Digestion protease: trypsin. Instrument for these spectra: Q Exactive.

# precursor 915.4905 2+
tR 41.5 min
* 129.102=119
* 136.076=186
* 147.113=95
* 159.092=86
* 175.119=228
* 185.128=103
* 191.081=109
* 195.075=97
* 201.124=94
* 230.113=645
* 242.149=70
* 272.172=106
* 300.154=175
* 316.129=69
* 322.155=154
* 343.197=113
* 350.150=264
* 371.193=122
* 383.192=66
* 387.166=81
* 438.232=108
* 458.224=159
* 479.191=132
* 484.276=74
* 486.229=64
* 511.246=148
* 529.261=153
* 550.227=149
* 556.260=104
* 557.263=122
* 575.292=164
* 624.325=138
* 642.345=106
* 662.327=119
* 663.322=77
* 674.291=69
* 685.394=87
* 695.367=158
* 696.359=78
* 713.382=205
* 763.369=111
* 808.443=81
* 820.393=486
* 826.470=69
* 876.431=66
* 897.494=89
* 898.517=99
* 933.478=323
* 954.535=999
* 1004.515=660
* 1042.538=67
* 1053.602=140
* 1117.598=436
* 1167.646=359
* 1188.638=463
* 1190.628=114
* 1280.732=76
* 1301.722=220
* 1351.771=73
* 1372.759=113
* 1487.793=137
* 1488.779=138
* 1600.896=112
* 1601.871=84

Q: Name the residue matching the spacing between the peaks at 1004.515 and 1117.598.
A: The observed gap, 113.083, agrees with the residue mass of leucine or isoleucine (L/I), 113.084.

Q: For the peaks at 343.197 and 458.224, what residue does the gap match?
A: The gap amounts to 115.027; the matching residue is aspartate (D) at residue mass 115.027.

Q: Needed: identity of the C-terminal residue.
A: Lysine, i.e. K.

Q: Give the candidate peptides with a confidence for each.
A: TQLDALAIAIGTSHGAYK (prob. 99%)

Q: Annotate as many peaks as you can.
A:
- y1-H2O, 129.102
- immonium Y, 136.076
- y1, 147.113
- internal-AL, 185.128
- b2, 230.113
- internal-QL, 242.149
- internal-LDA, 300.154
- b3, 343.197
- internal-DALA, 371.193
- y4, 438.232
- b4, 458.224
- b5-H2O, 511.246
- b5, 529.261
- y5, 575.292
- b6, 642.345
- y6, 662.327
- b7-H2O, 695.367
- b7-NH3, 696.359
- b7, 713.382
- y7, 763.369
- y8, 820.393
- b8, 826.470
- y9, 933.478
- y10, 1004.515
- y11, 1117.598
- y12, 1188.638
- y13, 1301.722
- y14, 1372.759
- y15, 1487.793

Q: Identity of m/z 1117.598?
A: Ion y11 is the peak at m/z 1117.598: the last 11 residues (IAIGTSHGAYK), charge 1+.